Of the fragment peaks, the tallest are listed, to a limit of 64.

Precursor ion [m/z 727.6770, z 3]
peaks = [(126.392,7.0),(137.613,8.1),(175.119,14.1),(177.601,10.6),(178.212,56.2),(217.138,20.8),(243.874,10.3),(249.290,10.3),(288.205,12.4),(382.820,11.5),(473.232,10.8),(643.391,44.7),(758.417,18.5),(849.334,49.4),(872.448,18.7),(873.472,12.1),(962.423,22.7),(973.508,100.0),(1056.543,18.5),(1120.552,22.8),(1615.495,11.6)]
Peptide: M(+15.99)LMDPMGGIVM(+15.99)TNDGNAILR 45%; MLM(+15.99)DPMGGIVM(+15.99)TNDGNAILR 25%; MLMDPM(+15.99)GGIVM(+15.99)TNDGNAILR 20%
Too few site-determining ions to place the modification firmly.
Neutral mass: 2180.009 Da
Peaks accounted for under the best match: 973.51 y9 | 849.33 b8 | 643.39 y6 | 1120.55 y10 | 962.42 b9 | 872.45 y8 | 758.42 y7 | 1056.54 y10-CH4SO | 175.12 y1 | 288.21 y2

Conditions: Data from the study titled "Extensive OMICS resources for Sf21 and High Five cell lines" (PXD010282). The study covers Spodoptera frugiperda and Trichoplusia ni. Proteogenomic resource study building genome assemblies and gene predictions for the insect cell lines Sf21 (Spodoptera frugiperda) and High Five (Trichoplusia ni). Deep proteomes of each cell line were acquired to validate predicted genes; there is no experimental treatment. Sample conditions: strain: High Five; material: cells; extract: tryptic peptides, high pH reversed-phase prefractionated; method: MaxQuant Andromeda peak list, HCD FTMS. Digestion protease: trypsin. Multiply charged fragments may be listed at their singly charged m/z, since the data were charge-deconvoluted.